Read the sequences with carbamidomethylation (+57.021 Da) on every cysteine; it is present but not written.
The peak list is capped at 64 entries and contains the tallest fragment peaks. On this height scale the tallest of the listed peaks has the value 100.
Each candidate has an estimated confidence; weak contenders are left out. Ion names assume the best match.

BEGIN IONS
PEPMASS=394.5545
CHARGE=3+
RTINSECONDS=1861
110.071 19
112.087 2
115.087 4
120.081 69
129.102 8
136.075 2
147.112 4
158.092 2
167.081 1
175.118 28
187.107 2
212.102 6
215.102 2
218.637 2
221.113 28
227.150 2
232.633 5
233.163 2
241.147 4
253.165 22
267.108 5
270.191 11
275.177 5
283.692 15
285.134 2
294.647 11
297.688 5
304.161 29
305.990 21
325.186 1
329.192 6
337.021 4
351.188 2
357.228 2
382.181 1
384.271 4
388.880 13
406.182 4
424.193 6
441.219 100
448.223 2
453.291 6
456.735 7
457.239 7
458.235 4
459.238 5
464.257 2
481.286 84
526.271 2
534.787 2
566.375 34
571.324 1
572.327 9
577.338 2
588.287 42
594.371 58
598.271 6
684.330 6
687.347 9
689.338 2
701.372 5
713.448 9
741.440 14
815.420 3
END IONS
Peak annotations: 441.219 y3+; 481.286 b4+; 120.081 imm F; 594.371 b5+; 588.287 y4+; 566.375 a5+; 304.161 y2+; 221.113 y3++; 175.118 y1+; 253.165 b2-NH3+; 110.071 imm H; 741.440 b6+; 388.880 prec-NH3+++; 294.647 y4++; 270.191 b2+; 713.448 a6+; 457.239 y7++ M+1; 456.735 y7++; 424.193 y3-NH3+; 453.291 a4+; 212.102 internal-PN; 297.688 b5++; 701.372 y5+; 232.633 b4-NH3++; 267.108 internal-HE; 241.147 b4++; 815.420 y6+; 464.257 b4-NH3+; 534.787 y8++; 526.271 y8-NH3++; 112.087 imm R-NH3; 351.188 y5++; 285.134 internal-FH; 158.092 y1-NH3+; 448.223 y7-NH3++; 577.338 b5-NH3+; 325.186 internal-PNL
Peptide matches: {"LRPNLFHER": "99%"}
Modifications: none
Elemental formula: C53H84N18O13
Mass error: -4.1 ppm
Share of listed intensity explained: 83%
Observed mass: 1180.642 Da

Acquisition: Derived from Homo sapiens. The peptide ions were fragmented by HCD.